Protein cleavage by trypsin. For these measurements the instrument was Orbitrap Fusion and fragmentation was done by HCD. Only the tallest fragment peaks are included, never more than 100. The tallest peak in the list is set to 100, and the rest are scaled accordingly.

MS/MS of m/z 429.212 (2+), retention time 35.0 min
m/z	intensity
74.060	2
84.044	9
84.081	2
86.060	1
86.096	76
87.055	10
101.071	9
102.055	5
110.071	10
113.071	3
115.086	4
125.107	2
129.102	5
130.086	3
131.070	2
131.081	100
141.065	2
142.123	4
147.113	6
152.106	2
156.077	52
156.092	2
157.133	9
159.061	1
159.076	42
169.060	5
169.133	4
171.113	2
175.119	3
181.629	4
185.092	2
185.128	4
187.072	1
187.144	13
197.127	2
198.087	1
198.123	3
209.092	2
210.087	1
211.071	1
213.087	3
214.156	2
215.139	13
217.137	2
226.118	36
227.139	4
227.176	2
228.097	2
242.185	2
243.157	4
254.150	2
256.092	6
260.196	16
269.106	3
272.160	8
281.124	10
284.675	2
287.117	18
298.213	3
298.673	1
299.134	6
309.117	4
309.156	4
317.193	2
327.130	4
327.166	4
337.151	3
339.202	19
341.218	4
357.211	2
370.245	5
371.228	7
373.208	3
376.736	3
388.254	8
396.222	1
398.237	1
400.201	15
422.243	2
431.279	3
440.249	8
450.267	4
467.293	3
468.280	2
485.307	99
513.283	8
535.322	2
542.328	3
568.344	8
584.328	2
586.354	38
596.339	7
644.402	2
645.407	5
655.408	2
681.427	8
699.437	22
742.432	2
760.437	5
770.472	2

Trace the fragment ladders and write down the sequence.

The precursor sits at m/z 429.212 with charge 2+, so the neutral mass is 856.409 Da.

y series, C-terminal residue first, counted from water plus a proton (19.018):
y1 156.077: +137.059 = H
y2 287.117: +131.040 = M
y3 400.201: +113.084 = L/I
y4 513.283: +113.082 = L/I
y5 584.328: +71.045 = A
Delta mass, final y ion to intact peptide (MH+): 273.09 = an unresolved gap

What the steps support is [gap 273.09]ALLMH; they leave the rest open. L is written for L/I.

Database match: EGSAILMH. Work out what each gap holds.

273.09 Da is EGS, whose residues add up to 273.096.
Calculated mass 856.411 Da; observed 856.409 Da.

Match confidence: 0.99
Interpreted peaks: 84.044 immonium E-H2O; 86.096 immonium L/I; 102.055 a1; 110.071 immonium H; 156.077 y1; 159.076 a2; 169.060 b2-H2O; 187.072 b2; 254.150 internal-SAI-H2O; 256.092 b3-H2O; 269.106 y2-H2O; 272.160 internal-SAI; 287.117 y2; 298.213 internal-AIL; 327.130 b4-H2O; 400.201 y3; 513.283 y4; 584.328 y5